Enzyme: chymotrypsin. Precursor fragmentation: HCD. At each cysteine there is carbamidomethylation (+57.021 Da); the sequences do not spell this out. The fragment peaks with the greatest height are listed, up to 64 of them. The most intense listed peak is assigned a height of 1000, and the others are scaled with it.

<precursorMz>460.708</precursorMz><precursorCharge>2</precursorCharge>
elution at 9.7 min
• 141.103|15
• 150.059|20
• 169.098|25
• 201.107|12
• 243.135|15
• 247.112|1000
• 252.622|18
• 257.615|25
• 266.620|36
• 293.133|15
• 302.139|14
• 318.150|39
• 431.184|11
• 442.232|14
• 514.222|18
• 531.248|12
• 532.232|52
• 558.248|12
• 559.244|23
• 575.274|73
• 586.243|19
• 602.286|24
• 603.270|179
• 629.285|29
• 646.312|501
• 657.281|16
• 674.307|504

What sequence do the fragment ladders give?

The neutral mass calculated from the precursor m/z 460.708 and charge 2+ is 919.401 Da.

y series read C-terminus first; origin at water plus a proton (19.018):
y1 150.059: +131.041 = M
y2 247.112: +97.053 = P
y3 318.150: +71.038 = A
Step from the last y ion to MH+: 602.26 = residues left unassigned

b ions read from the N-terminal end; the starting point is a proton (1.007):
b? 431.184: +430.177 = residues left unassigned
b? 532.232: +101.048 = T
b? 603.270: +71.038 = A
b? 674.307: +71.037 = A
Subtracting water and the last b ion from MH+: 228.09 = a gap, perhaps D + L/I, or E + V, or M + P, or N + N

The steps fix {430.177}TAAPM, where a mass stands for residues that they leave open.

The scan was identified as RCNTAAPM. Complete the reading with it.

430.177: RC(+57.02)N, 430.175 by calculation
Calculated mass 919.400 Da; observed 919.401 Da.

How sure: secure
Fragment ions:
* 141.103 = int. AP-CO
* 150.059 = y1
* 169.098 = int. AP
* 247.112 = y2
* 257.615 = b4-H2O++
* 266.620 = b4++
* 293.133 = b5-H2O++
* 302.139 = b5++
* 318.150 = y3
* 431.184 = b3
* 514.222 = b4-H2O
* 532.232 = b4
* 575.274 = a5
* 586.243 = b5-NH3
* 603.270 = b5
* 646.312 = a6
* 657.281 = b6-NH3
* 674.307 = b6